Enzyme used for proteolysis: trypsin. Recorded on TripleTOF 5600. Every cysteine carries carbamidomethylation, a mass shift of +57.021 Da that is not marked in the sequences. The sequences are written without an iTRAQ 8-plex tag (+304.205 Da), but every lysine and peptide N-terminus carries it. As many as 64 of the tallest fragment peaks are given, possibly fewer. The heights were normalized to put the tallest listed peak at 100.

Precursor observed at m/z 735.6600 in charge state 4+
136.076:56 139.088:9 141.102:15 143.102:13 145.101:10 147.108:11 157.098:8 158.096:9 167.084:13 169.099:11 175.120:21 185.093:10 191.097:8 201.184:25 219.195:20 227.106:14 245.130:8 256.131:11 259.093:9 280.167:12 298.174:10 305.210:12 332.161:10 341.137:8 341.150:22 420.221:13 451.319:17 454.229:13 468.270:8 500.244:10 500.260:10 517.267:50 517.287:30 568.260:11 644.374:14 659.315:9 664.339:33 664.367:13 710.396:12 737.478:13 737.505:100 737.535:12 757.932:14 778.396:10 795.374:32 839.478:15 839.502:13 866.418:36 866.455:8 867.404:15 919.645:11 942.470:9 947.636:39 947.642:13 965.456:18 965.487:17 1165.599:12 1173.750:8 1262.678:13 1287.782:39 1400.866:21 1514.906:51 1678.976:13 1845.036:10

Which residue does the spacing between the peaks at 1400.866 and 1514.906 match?
The gap is 114.040, which matches asparagine (N), residue mass 114.043.

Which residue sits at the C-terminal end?
Arginine, symbol R.

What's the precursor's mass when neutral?
It comes to 2938.611 Da, via (m/z − 1.00728) × 4.

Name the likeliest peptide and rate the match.
KPLPENLNYPSLVAMFPASSR
Confidence: confident

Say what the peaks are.
175.120 -> y1, 420.221 -> y4, 517.267 -> y5, 664.339 -> y6, 795.374 -> y7, 866.418 -> y8, 965.487 -> y9, 1165.599 -> y11, 1262.678 -> y12, 737.505 -> b1, 947.642 -> b3, 1173.750 -> b5, 1287.782 -> b6, 1400.866 -> b7, 1514.906 -> b8, 839.502 -> b9^2, 332.161 -> y3-NH3, 500.244 -> y5-NH3, 1845.036 -> b11-NH3, 919.645 -> a3, 185.093 -> int. PS, 245.130 -> int. FP, 256.131 -> int. PAS, 280.167 -> int. PSL-H2O, 298.174 -> int. PSL, 454.229 -> int. LPEN, 664.367 -> int. PLPENL, 136.076 -> imm. Y, 305.210 -> intact tag

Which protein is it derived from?
Subtilisin-like protease SBT1.6 (Ahy_B03g067950, A0A445A862), residues 663 to 683 (shared; other genes: 1).